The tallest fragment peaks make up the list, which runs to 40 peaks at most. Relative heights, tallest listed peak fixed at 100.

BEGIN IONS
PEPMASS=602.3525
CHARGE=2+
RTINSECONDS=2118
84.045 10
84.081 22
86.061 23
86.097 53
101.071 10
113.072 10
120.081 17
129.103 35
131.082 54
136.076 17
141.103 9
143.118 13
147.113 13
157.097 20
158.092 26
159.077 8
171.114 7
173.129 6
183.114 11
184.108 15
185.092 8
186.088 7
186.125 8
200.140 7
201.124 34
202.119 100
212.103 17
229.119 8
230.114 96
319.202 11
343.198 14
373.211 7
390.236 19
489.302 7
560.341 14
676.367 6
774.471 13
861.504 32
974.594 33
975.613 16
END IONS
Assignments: 84.081 is imm(K-17) | 86.097 is imm(L/I) | 129.103 is y1-18 | 131.082 is a1 | 143.118 is int. AV-28 | 147.113 is y1 | 159.077 is b1 | 171.114 is int. AV | 200.140 is y2-18 | 201.124 is y2-17 | 202.119 is a2 | 212.103 is b2-18 | 230.114 is b2 | 319.202 is y3 | 343.198 is b3 | 373.211 is y4-17 | 390.236 is y4 | 489.302 is y5 | 560.341 is y6 | 774.471 is y8 | 861.504 is y9 | 974.594 is y10
Leading candidate: [Carbamidomethyl]-TALSTIAVATAK
Chance of being right: 0.85
Chemical formula: C52H94N14O18
Precursor error: +2.8 ppm
Explained intensity: 73%
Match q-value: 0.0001
Neutral mass: 1202.690 Da
Order taken from the database: T5-I6, T10-A11

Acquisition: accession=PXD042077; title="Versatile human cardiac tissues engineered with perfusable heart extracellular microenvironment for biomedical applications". The origin of the sample is Sus scrofa domesticus. Experimental condition: material: decellularized heart extracellular matrix hydrogel. Proteolysis was carried out with trypsin. Precursors were fragmented using HCD; instrument: Q Exactive HF.